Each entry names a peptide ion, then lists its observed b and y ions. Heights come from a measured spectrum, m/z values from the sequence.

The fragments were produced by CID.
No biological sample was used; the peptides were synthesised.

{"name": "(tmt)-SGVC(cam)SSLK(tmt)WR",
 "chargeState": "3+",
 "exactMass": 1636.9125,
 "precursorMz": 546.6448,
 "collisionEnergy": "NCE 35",
 "mass_to_charge": [175.1190,317.2022,359.7317,361.1983,374.2237,416.2737,459.7898,473.2921,503.3058,583.3211,633.3228,639.3680,661.3660,718.4562,720.3548,732.4077,807.3868],
 "h": [10,10,5,10,10,10,10,25,25,10,20,100,20,35,10,55,5],
 "ion": ["y1","b1","y3^2","y2","b2","y4^2","y5^2","b3","y6^2","y7^2","b4","b8^2","y9^2","y3","b5","b9^2","b6"]}

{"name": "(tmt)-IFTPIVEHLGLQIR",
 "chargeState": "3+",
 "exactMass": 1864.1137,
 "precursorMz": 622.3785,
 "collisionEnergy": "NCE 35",
 "mass_to_charge": [288.2030,343.2543,416.2616,418.7587,483.2800,490.3227,529.3456,532.8142,583.8422,586.3671,591.3704,637.8826,640.3842,668.8950,688.4232,699.4512,725.4370,761.9407,789.4663,801.5072,836.5101,846.0083,900.5756,965.5527,1029.6182,1064.6211],
 "h": [2,2,6,29,5,2,9,11,86,100,19,3,21,15,1,52,7,2,13,35,27,9,17,14,38,5],
 "ion": ["y2","b1","y3","y7^2","y8^2","b2","y4","y9^2","b8^2","y5","b3","y11^2","b9^2","b10^2","b4","y6","b11^2","y13^2","b12^2","b5","y7","b13^2","b6","y8","b7","y9"]}

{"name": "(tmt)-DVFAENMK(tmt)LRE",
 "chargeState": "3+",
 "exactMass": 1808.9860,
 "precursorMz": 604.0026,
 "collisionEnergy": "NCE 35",
 "mass_to_charge": [345.1971,417.2456,444.2656,453.2756,510.2971,574.8184,591.3340,610.3370,662.3711,683.8712,697.3812,733.4053,753.9232,774.5035,791.4137,905.4566,1019.5869],
 "h": [26,5,16,3,100,5,21,11,26,18,58,66,21,5,71,13,3],
 "ion": ["b1","y3","b2","y5^2","y6^2","y7^2","b3","y8^2","b4","y9^2","b8^2","y10^2","b9^2","y4","b5","b6","y6"]}

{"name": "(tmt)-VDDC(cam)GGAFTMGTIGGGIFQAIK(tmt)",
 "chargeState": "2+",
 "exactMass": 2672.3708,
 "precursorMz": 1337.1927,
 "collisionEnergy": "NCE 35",
 "mass_to_charge": [376.2757,444.2656,489.3598,559.2925,560.3969,688.4555,719.3232,776.3446,833.3661,835.5239,885.4947,904.4032,921.0132,948.6080,949.5240,978.0347,1005.6295,1051.4716,1058.0500,1062.6509,1115.5635,1119.6724,1152.5193,1173.0770,1232.7565,1283.5598,1340.5813,1390.8256,1441.6289,1521.8661,1554.7130,1611.7345,1622.9137,1668.7559,1725.7773,1769.9822,1838.8615,1841.0193,1898.0408,1955.0621,1985.9298],
 "h": [9,23,16,54,28,12,9,8,17,28,1,34,1,7,5,3,16,41,1,24,3,100,28,4,29,41,3,50,26,24,35,15,28,10,10,19,16,8,7,8,8],
 "ion": ["y1","b2","y2","b3","y3","y4","b4","b5","b6","y5","y15^2","b7","y16^2","y6","y17^2","y18^2","y7","b8","y19^2","y8","y20^2","y9","b9","y21^2","y10","b10","b11","y12","b12","y13","b13","b14","y14","b15","b16","y15","b17","y16","y17","y18","b18"]}

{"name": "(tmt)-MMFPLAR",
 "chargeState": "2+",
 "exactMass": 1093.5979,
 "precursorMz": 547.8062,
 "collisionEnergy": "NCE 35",
 "mass_to_charge": [175.1190,246.1561,361.2107,456.2929,492.2512,603.3613,639.3196,734.4018,736.3724,849.4564,920.4935],
 "h": [20,2,24,19,36,20,100,48,6,62,53],
 "ion": ["y1","y2","b1","y4","b2","y5","b3","y6","b4","b5","b6"]}

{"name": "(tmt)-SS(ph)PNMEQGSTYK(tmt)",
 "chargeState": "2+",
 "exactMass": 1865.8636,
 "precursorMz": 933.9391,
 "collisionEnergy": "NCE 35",
 "mass_to_charge": [317.2022,376.2757,484.2006,539.3391,640.3867,692.3424,695.2963,727.4188,784.4402,826.3368,912.4988,955.3794,1041.5414,1083.4380,1140.4594,1172.5819,1286.6249,1383.6776,1491.6024,1550.6759],
 "h": [4,13,16,9,7,2,6,8,16,9,23,12,14,9,3,9,1,100,3,2],
 "ion": ["b1","y1","b2","y2","y3","y10^2","b4","y4","y5","b5","y6","b6","y7","b7","b8","y8","y9","y10","b11","y11"]}

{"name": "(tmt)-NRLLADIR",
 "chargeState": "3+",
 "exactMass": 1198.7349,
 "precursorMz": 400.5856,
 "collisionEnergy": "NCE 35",
 "mass_to_charge": [175.1190,250.6608,288.2030,307.2028,344.2131,363.7448,456.7769,474.2671,513.3189,587.3511,700.4352],
 "h": [5,5,48,2,1,3,100,7,7,3,3],
 "ion": ["y1","b2^2","y2","b3^2","b1","b4^2","b6^2","y4","b7^2","y5","y6"]}

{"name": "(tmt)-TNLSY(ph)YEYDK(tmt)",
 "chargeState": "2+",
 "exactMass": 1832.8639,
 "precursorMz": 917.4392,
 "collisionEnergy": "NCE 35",
 "mass_to_charge": [331.2179,376.2757,445.2608,473.7396,491.3027,558.3448,595.2545,645.3769,654.3660,783.4086,888.4066,946.4719,1051.4698,1180.5125,1189.5016,1276.5336,1343.5758,1389.6177,1458.6028,1503.6606],
 "h": [11,100,19,3,15,20,1,11,40,15,21,21,8,28,11,28,14,18,87,13],
 "ion": ["b1","y1","b2","y5^2","y2","b3","y6^2","b4","y3","y4","b5","y5","b6","b7","y6","y7","b8","y8","b9","y9"]}

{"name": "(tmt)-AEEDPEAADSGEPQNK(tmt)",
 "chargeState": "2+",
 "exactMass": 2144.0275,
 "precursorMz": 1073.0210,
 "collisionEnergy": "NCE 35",
 "mass_to_charge": [376.2757,430.2499,490.3187,559.2925,618.3773,674.3195,715.4300,771.3722,844.4726,900.4148,901.4941,971.4519,988.5261,1042.4890,1103.5530,1157.5160,1174.5901,1244.5480,1245.6273,1301.5695,1430.6121,1471.7227,1586.7495,1715.7921,1769.7664],
 "h": [1,5,3,10,1,100,44,1,2,7,7,5,43,7,9,37,4,3,11,2,20,84,6,3,3],
 "ion": ["y1","b2","y2","b3","y3","b4","y4","b5","y5","b6","y6","b7","y7","b8","y8","b9","y9","b10","y10","b11","b12","y12","y13","y14","b15"]}

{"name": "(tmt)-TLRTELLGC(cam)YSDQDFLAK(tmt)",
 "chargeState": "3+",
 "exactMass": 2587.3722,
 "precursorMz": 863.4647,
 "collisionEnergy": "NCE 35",
 "mass_to_charge": [331.2179,376.2757,415.7503,444.3019,447.3128,472.2923,528.8344,557.3451,560.3969,600.4031,637.3604,701.4507,707.4653,718.8921,762.4081,766.8663,819.9216,822.4922,823.4083,830.4933,883.9509,941.4644,943.5774,944.4716,950.5508,1014.9985,1056.6615,1065.5778,1071.5405,1073.0460,1107.0591,1113.6830,1129.5880,1152.6099,1273.7136,1315.6731,1436.7769,1532.7252,1638.8358],
 "h": [1,15,5,1,25,3,2,3,19,1,6,1,40,6,10,1,53,17,9,6,16,100,6,3,22,32,9,6,26,12,13,3,3,8,2,2,2,1,2],
 "ion": ["b1","y1","b5^2","b2","y2","b6^2","b7^2","b8^2","y3","b3","b9^2","b4","y4","b10^2","b11^2","y11^2","b12^2","y5","y12^2","b5","b13^2","b14^2","b6","y14^2","y6","b15^2","b7","y7","b16^2","y16^2","b17^2","b8","y17^2","y8","b9","y9","b10","y11","b12"]}

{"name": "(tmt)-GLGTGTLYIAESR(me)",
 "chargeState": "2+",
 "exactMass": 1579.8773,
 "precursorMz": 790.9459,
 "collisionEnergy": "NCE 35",
 "mass_to_charge": [276.1666,287.1917,376.7005,400.2757,405.2092,433.2425,457.2972,476.2463,483.7664,512.2771,558.3448,589.3304,591.3117,615.3663,647.8537,716.4140,752.3937,829.4981,865.4778,966.5255,992.5614,1023.5469,1105.6455,1124.5946,1176.6826,1181.6161,1294.7002,1305.7252,1392.7572],
 "h": [100,35,4,41,3,1,30,23,2,2,34,26,6,16,1,39,36,64,13,9,62,24,37,10,19,28,9,41,10],
 "ion": ["y2","b1","y6^2","b2","y3","y7^2","b3","y4","y8^2","y9^2","b4","y5","y11^2","b5","y12^2","b6","y6","b7","y7","y8","b8","y9","b9","y10","b10","y11","y12","b11","b12"]}

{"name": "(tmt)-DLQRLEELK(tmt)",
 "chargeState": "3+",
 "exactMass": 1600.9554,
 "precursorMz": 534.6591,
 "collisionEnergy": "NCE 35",
 "mass_to_charge": [188.6415,345.1971,371.7241,376.2757,428.2661,430.7682,458.2812,489.3598,492.7874,508.8187,557.3087,572.8480,586.3398,613.8508,618.4024,629.3900,747.4450,860.5291,984.5676,1113.6101],
 "h": [1,32,34,40,7,3,16,47,44,4,43,7,12,9,44,100,21,16,1,1],
 "ion": ["y1^2","b1","b4^2","y1","b5^2","y5^2","b2","y2","b6^2","y6^2","b7^2","y7^2","b3","b8^2","y3","y8^2","y4","y5","b6","b7"]}

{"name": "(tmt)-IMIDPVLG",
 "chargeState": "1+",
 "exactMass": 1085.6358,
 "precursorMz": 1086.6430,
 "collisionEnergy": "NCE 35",
 "mass_to_charge": [343.2543,474.2948,587.3788,702.4058,799.4586,898.5269,1011.6110],
 "h": [3,9,10,100,2,16,24],
 "ion": ["b1","b2","b3","b4","b5","b6","b7"]}